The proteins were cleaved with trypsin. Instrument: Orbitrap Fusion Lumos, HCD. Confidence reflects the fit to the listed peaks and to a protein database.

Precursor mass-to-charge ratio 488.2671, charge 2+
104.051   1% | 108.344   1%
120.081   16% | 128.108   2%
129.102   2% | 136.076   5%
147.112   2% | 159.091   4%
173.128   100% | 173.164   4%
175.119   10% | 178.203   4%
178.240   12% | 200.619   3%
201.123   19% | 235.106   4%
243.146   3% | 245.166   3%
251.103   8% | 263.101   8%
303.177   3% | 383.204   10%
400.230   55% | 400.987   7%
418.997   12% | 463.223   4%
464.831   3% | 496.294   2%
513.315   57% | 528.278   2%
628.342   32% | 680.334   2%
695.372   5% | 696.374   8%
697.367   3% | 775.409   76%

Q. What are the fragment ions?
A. {"175.119": "y1", "303.177": "y3", "400.230": "y4", "200.619": "y4++", "513.315": "y5", "628.342": "y6", "775.409": "y7", "201.123": "b2", "463.223": "b4", "383.204": "y4-NH3", "173.128": "a2", "235.106": "int(FD-CO)", "263.101": "int(FD)", "120.081": "imm F"}

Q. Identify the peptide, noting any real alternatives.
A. SIFDIPGAR [high]

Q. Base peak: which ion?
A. That's a2 at m/z 173.128, in other words the first 2 residues (SI), charge 1+, minus CO.